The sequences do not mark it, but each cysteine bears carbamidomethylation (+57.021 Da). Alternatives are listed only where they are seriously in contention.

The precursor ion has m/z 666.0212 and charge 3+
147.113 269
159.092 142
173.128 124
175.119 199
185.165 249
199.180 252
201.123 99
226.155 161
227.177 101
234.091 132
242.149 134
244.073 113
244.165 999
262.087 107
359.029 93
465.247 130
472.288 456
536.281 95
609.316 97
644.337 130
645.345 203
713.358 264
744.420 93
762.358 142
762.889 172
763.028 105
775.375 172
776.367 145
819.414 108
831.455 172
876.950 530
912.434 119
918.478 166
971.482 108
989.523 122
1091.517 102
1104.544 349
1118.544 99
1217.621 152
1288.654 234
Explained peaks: y1 147.113, y2-H2O 226.155, y2 244.165, int HVID 465.247, b11^2 609.316, b13^2 713.358, b14^2 762.889, b7 819.414, b16^2 876.950, b10 1118.544, b11 1217.621, b12 1288.654
Sequences that fit: {"ALERYEGIEGVAHVIDPK": "90%"}
Modified residues: none
Elemental formula: C89H142N24O28
Precursor mass error: -0.4 ppm
Backbone bonds with an ion: 8 of 17
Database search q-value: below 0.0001

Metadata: Organism of origin: Nasonia vitripennis. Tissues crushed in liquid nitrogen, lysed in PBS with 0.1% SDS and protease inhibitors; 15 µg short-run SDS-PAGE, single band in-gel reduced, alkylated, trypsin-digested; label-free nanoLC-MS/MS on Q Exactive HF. Enzymatic digestion was performed using trypsin. Analysis was carried out on Q Exactive HF.